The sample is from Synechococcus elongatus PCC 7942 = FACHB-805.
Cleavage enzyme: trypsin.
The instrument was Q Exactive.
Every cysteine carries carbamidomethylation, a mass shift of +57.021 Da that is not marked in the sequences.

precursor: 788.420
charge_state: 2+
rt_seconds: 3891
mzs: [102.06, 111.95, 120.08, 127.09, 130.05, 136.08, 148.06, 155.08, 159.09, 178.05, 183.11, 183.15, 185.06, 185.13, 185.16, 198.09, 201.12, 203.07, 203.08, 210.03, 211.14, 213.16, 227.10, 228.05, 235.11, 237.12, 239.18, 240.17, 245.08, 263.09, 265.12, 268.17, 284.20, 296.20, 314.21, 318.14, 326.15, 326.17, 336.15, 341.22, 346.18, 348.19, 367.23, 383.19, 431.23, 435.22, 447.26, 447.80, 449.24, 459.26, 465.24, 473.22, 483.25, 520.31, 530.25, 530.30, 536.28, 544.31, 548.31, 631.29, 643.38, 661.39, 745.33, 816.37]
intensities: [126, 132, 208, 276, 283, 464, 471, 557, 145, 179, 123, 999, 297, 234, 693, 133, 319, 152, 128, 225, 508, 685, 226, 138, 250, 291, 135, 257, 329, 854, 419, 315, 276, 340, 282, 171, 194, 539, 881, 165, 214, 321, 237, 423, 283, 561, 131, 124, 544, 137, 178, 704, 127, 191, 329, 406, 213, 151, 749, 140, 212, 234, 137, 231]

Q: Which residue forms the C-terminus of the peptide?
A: Glutamate (E).

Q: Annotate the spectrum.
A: internal TYA = 336.15 | y2 = 263.09 | b5 = 548.31 | y4 = 473.22 | a2 = 185.16 | b2 = 213.16 | internal VTYA = 435.22 | internal TYAL = 449.24 | internal PID = 326.17 | y1 = 148.06 | immonium Y = 136.08 | internal GPID = 383.19 | b5-H2O = 530.30 | b3-H2O = 296.20 | y2-H2O = 245.08 | y5 = 530.25 | internal YAL = 348.19 | internal GPI = 268.17 | y1-H2O = 130.05 | b3 = 314.21 | internal ALV = 284.20 | b6 = 661.39 | y9 = 816.37 | b6-H2O = 643.38 | a5 = 520.31 | internal TYA-H2O = 318.14 | internal LVAG = 341.22 | y6 = 631.29 | b4-H2O = 459.26 | y8 = 745.33 | internal YALV = 447.26 | immonium E = 102.06

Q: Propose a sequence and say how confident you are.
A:
  IVTYALVAGGTGPIDE - confident

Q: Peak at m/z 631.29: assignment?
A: m/z 631.29: y6, the last 6 residues (TGPIDE), charge 1+.